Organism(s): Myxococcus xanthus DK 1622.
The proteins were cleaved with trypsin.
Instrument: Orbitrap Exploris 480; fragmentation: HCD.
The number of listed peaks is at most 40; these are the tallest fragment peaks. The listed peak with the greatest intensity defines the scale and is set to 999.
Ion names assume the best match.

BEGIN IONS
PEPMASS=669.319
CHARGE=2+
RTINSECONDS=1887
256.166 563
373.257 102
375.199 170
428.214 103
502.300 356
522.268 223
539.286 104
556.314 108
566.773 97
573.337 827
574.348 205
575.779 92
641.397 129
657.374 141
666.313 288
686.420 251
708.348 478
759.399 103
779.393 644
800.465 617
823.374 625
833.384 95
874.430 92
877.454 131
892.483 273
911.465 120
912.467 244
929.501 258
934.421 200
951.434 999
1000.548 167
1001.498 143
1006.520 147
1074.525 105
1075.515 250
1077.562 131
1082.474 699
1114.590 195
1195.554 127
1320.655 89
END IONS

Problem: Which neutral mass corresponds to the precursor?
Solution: Multiplying (m/z − 1.00728) by 2 gives a neutral mass of 1336.623 Da.

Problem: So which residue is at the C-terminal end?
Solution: R (arginine).

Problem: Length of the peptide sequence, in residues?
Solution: Residue count: 11.

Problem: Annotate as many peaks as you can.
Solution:
  375.20 y3
  522.27 y4
  708.35 y5
  823.37 y6
  951.43 y7
  1082.47 y8
  1195.55 y9
  256.17 b3

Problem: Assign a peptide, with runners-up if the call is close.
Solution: AALMQDWFAER
Confidence: secure

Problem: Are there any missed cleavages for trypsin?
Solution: There are none.

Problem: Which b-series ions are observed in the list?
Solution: b3.

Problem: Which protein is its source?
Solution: Serine/threonine kinase family protein (MXAN_0018, Q1DGC2), residues 311 to 321.

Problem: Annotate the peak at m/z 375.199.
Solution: The peak at m/z 375.199 is the ion y3, which here means the last 3 residues (AER), charge 1+.